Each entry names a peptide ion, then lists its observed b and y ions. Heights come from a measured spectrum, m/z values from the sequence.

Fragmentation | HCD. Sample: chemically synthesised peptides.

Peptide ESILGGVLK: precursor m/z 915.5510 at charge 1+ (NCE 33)
147.113 26 = y1,
217.082 24 = b2,
260.197 52 = y2,
330.166 55 = b3,
359.265 27 = y3,
416.287 49 = y4,
443.250 18 = b4,
473.308 100 = y5,
557.293 39 = b6,
586.392 69 = y6,
656.361 23 = b7,
699.476 10 = y7

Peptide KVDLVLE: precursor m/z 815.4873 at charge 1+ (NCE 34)
148.060 8 = y1,
228.171 13 = b2,
261.145 25 = y2,
343.198 66 = b3,
360.213 4 = y3,
456.282 61 = b4,
473.297 2 = y4,
555.350 100 = b5,
668.434 40 = b6

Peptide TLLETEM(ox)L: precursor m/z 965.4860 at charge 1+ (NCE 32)
215.139 100 = b2,
279.137 97 = y2,
328.223 41 = b3,
408.180 14 = y3,
457.266 27 = b4,
509.228 23 = y4,
558.313 10 = b5,
687.356 19 = b6

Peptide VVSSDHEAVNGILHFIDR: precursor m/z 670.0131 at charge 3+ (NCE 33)
175.119 59 = y1,
199.144 43 = b2,
286.176 4 = b3,
290.146 9 = y2,
344.182 71 = y5^2,
400.724 25 = y6^2,
403.230 22 = y3,
485.777 8 = y8^2,
488.235 3 = b5,
542.799 13 = y9^2,
548.257 7 = b11^2,
550.298 87 = y4,
625.294 8 = b6,
627.851 11 = y11^2,
687.357 100 = y5,
692.373 9 = y12^2,
729.870 6 = b14^2,
754.337 12 = b7,
760.902 21 = y13^2,
800.441 84 = y6,
803.405 2 = b15^2,
818.416 12 = y14^2,
825.374 26 = b8,
861.932 12 = y15^2,
905.448 72 = y16^2,
913.525 8 = y7,
924.442 18 = b9,
954.982 15 = y17^2,
970.547 21 = y8,
1038.485 4 = b10,
1084.590 29 = y9,
1095.506 38 = b11,
1183.658 17 = y10,
1208.591 19 = b12,
1254.695 21 = y11,
1321.675 10 = b13,
1383.738 9 = y12

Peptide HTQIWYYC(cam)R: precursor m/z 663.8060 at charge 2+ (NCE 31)
175.119 26 = y1,
239.114 77 = b2,
335.150 9 = y2,
367.172 14 = b3,
480.257 10 = b4,
498.213 12 = y3,
661.276 28 = y4,
666.336 4 = b5,
829.399 6 = b6,
847.356 69 = y5,
960.440 57 = y6,
992.462 3 = b7,
1088.498 100 = y7,
1152.493 3 = b8,
1189.546 95 = y8

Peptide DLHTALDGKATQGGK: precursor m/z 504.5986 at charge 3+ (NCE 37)
147.113 14 = y1,
195.111 2 = y4^2,
204.134 13 = y2,
229.118 4 = b2,
261.156 39 = y3,
345.201 7 = y7^2,
366.177 42 = b3,
373.711 34 = y8^2,
389.214 15 = y4,
431.225 6 = y9^2,
467.225 19 = b4,
487.767 10 = y10^2,
490.262 45 = y5,
523.285 10 = y11^2,
538.262 32 = b5,
561.299 100 = y6,
573.809 13 = y12^2,
642.339 8 = y13^2,
651.346 9 = b6,
689.394 4 = y7,
746.416 17 = y8,
766.373 8 = b7,
823.394 5 = b8,
861.442 19 = y9,
974.527 7 = y10,
1045.564 5 = y11,
1146.611 2 = y12

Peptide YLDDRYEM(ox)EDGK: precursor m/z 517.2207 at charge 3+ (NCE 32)
147.113 8 = y1,
204.134 45 = y2,
277.155 9 = b2,
319.161 11 = y3,
448.204 3 = y4,
522.227 10 = y8^2,
579.740 34 = y9^2,
595.239 4 = y5,
637.254 100 = y10^2,
663.310 2 = b5,
693.796 52 = y11^2,
724.282 1 = y6,
887.345 2 = y7

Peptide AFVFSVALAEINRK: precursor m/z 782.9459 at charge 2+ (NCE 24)
219.113 43 = b2,
318.181 43 = b3,
530.341 14 = y4,
624.359 57 = y11^2,
659.383 29 = y5,
673.893 43 = y12^2,
730.421 71 = y6,
843.505 43 = y7,
914.542 100 = y8,
1013.610 29 = y9,
1100.642 43 = y10,
1247.711 43 = y11

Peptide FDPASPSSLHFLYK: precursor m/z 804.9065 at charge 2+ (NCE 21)
263.103 2 = b2,
310.176 2 = y2,
360.155 1 = b3,
431.193 3 = b4,
518.225 12 = b5,
546.298 1 = y9^2,
570.329 1 = y4,
589.814 4 = y10^2,
673.859 100 = y12^2,
707.388 1 = y5,
731.372 4 = y13^2,
1091.588 21 = y9,
1178.620 7 = y10,
1249.658 2 = y11,
1299.637 1 = b12,
1346.710 2 = y12

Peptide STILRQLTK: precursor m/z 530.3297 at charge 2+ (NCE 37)
147.113 68 = y1,
189.087 56 = b2,
248.160 62 = y2,
286.182 1 = b5^2,
302.171 13 = b3,
350.211 8 = b6^2,
361.245 7 = y3,
379.748 6 = y6^2,
406.753 2 = b7^2,
415.255 6 = b4,
436.290 35 = y7^2,
457.277 2 = b8^2,
486.814 25 = y8^2,
489.303 7 = y4,
571.356 40 = b5,
645.404 41 = y5,
699.415 70 = b6,
758.488 100 = y6,
812.499 59 = b7,
871.572 86 = y7,
913.547 26 = b8,
972.620 6 = y8

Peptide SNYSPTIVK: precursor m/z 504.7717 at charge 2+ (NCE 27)
147.113 9 = y1,
202.082 57 = b2,
246.181 9 = y2,
279.186 2 = y5^2,
359.265 4 = y3,
365.146 17 = b3,
404.234 2 = y7^2,
452.178 10 = b4,
460.313 3 = y4,
557.366 100 = y5,
644.398 42 = y6,
807.461 42 = y7

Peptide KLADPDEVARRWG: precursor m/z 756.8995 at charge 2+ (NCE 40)
242.186 2 = b2,
262.119 2 = y2,
313.223 4 = b3,
372.717 8 = y6^2,
418.220 9 = y3,
428.250 10 = b4,
437.238 39 = y7^2,
494.752 4 = y8^2,
543.278 100 = y9^2,
574.321 1 = y4,
640.330 2 = b6,
645.358 1 = y5,
692.852 1 = y12^2,
744.426 3 = y6,
873.469 7 = y7,
1085.549 8 = y9

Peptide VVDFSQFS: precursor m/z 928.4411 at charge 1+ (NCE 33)
106.050 6 = y1,
199.144 34 = b2,
253.118 15 = y2,
314.171 100 = b3,
381.177 4 = y3,
461.239 18 = b4,
548.271 9 = b5,
676.330 9 = b6,
823.398 7 = b7

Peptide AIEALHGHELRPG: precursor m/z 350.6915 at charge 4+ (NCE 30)
173.092 31 = y2,
185.128 9 = b2,
301.491 26 = y8^3,
329.193 13 = y3,
339.186 6 = y9^3,
354.693 12 = y6^2,
362.865 4 = y10^3,
383.204 33 = y7^2,
442.277 47 = y4,
451.733 100 = y8^2,
508.275 14 = y9^2,
543.794 21 = y10^2,
571.320 46 = y5,
608.315 19 = y11^2,
708.379 26 = y6,
765.400 62 = y7,
902.459 11 = y8